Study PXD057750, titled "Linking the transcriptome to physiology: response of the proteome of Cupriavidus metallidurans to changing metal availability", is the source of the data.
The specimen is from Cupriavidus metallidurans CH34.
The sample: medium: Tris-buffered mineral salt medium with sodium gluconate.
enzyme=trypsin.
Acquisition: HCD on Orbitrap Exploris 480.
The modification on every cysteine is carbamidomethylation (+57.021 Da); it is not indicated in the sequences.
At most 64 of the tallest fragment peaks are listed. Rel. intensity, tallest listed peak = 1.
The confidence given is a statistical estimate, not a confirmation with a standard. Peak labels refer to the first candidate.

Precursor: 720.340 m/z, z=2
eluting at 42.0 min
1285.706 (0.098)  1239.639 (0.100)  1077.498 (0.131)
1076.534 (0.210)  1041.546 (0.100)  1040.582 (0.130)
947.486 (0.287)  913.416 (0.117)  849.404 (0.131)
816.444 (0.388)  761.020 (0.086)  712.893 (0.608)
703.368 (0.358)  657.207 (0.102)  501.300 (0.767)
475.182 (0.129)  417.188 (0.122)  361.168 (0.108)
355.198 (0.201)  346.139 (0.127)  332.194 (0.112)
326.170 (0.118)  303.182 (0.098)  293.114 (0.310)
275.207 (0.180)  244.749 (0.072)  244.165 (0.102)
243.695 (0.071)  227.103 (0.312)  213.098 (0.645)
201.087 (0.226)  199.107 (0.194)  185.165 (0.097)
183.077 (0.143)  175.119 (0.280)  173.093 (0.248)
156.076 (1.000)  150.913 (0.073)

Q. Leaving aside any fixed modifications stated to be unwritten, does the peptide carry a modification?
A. No reportable modification.

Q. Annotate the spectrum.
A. y_2 at 275.207 | y_4 at 501.300 | y_6 at 703.368 | y_7 at 816.444 | y_8 at 947.486 | y_9 at 1076.534 | b_2 at 201.087 | b_2-H2O at 183.077 | b_3-H2O at 346.139 | b_4-H2O at 475.182 | a_2 at 173.093 | int(PEK) at 355.198

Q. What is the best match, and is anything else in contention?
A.
- EAYEMLSDPEKK	99%

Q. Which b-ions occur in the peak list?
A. b2.

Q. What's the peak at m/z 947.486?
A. The ion y_8 gives the peak at m/z 947.486; it corresponds to the last 8 residues (MLSDPEKK), charge 1+.

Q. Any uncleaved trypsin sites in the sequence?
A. The sequence shows 1: after K11.

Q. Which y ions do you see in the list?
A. y2, y4, y6, y7, y8 and y9.